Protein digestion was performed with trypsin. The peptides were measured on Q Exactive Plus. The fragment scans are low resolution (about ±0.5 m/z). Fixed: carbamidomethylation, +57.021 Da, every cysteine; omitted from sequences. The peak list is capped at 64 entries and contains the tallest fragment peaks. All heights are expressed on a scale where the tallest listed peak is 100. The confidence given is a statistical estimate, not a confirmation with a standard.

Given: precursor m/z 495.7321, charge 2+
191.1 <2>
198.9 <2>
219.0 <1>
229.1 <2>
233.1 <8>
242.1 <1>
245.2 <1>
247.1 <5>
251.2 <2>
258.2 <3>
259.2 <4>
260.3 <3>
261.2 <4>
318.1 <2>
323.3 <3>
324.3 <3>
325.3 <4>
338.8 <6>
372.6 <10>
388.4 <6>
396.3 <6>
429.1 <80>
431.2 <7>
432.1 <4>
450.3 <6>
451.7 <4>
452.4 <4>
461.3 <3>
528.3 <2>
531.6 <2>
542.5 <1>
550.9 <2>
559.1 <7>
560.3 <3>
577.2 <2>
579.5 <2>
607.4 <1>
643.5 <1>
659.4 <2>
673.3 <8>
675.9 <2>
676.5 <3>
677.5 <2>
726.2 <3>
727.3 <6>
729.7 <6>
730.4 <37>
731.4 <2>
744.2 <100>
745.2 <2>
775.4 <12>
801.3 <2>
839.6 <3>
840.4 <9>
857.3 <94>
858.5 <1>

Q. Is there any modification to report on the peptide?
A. None.

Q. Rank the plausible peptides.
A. MIGEQNALD
Assignment confidence: 99%

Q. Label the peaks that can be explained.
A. y2 247.1, y3 318.1, b4 431.2, b5 559.1, b6 673.3, b7 744.2, b8 857.3, b7-H2O 726.2, b7-NH3 727.3, b8-NH3 840.4, b7 isotope 745.2

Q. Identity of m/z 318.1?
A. Peak at m/z 318.1, assigned y3: the last 3 residues (ALD), charge 1+.

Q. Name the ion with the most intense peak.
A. It is b7 at m/z 744.2: the first 7 residues (MIGEQNA), charge 1+.

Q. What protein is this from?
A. 4-diphosphocytidyl-2-C-methyl-D-erythritol kinase (ispE, P37550), residues 281 to 289.